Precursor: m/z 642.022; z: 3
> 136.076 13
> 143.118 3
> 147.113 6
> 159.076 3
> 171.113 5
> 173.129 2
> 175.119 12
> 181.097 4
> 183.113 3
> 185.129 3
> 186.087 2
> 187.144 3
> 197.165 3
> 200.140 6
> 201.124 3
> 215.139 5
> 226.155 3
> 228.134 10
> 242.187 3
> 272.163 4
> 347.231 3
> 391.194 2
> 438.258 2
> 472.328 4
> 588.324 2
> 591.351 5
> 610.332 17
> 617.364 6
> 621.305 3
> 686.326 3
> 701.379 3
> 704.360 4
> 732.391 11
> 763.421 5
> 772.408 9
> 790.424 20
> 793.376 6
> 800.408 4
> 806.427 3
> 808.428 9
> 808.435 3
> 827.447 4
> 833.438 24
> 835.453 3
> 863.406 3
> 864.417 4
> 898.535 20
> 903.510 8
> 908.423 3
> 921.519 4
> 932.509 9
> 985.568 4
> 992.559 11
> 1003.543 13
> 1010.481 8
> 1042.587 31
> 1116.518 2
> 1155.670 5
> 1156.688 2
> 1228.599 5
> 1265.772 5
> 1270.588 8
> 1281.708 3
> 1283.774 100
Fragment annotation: 147.113 [y_1], 215.139 [y_4-NH3++], 272.163 [y_5-NH3++], 347.231 [y_3], 588.324 [b_11-NH3++], 610.332 [b_5], 617.364 [y_6], 732.391 [y_7], 763.421 [y_15++], 790.424 [b_7-H2O], 808.428 [b_7], 833.438 [y_8], 903.510 [b_8-H2O], 921.519 [b_8], 932.509 [y_9], 992.559 [b_9], 1003.543 [y_10]
Suggested sequence: ERLPNPTLAVTDGNVTVK - very high, 99%
Modifications: none
Theoretical neutral mass: 1923.0425 Da
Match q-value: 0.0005
Neutral mass: 1923.044 Da
Order taken from the database: E1-L3, P4-N5, P6-T7, G13-V15, T16-V17

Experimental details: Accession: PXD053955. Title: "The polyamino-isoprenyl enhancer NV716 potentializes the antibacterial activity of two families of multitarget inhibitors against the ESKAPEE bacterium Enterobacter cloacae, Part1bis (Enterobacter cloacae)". The sample was prepared from Enterobacter cloacae. Recorded for this sample: strain: ATCC 23355; material: cell lysate; extract: streptavidin enrichment of click-labelled proteins. Digested with trypsin. Spectrometer: Q Exactive Plus. Note that fragments of known charge are reported as if singly charged.